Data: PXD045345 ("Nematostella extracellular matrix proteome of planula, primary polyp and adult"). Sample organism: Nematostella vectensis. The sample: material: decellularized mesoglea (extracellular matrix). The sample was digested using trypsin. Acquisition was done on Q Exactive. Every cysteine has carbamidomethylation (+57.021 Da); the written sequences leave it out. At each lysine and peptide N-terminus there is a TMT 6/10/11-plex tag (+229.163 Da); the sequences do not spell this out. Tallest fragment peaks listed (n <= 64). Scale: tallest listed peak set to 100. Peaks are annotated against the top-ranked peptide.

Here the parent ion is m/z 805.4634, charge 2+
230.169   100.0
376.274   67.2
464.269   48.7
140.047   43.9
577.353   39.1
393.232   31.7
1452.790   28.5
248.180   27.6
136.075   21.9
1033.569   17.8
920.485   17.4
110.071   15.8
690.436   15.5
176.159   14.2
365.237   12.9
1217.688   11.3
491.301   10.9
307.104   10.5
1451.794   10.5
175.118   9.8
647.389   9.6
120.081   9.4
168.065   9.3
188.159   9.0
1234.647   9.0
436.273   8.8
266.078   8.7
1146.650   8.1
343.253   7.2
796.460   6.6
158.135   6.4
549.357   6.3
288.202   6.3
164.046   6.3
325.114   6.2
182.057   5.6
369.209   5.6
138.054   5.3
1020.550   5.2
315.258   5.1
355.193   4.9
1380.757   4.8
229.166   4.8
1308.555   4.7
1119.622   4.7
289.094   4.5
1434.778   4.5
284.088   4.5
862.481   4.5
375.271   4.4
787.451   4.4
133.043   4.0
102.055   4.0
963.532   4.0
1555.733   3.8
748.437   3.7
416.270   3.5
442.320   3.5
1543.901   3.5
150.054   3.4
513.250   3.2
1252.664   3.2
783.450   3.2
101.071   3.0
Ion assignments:
* 376.274 = y1
* 491.301 = y2
* 647.389 = y4
* 748.437 = y5
* 920.485 = y7
* 1033.569 = y8
* 1146.650 = y9
* 1217.688 = y10
* 393.232 = b1
* 464.269 = b2
* 577.353 = b3
* 690.436 = b4
* 862.481 = b6
* 963.532 = b7
* 1020.550 = b8
* 1119.622 = b9
* 1234.647 = b10
* 787.451 = b5-H2O
* 365.237 = a1
* 436.273 = a2
* 549.357 = a3
* 796.460 = precursor-H2O++
* 136.075 = immonium Y
* 230.169 = whole tag
ID: YAIIDGTGVDK
Estimated confidence: confident
Other possibilities: n/a
Chemical formula: C67[13C]8H122N14[15N]2O22
Explained intensity: 59%
Protein: Uncharacterized protein (NEMVEDRAFT_v1g20161, A7S3G3)
Protein positions: 1036-1046
Neutral mass: 1608.912 Da
Residues whose order the peaks leave open: D5-G6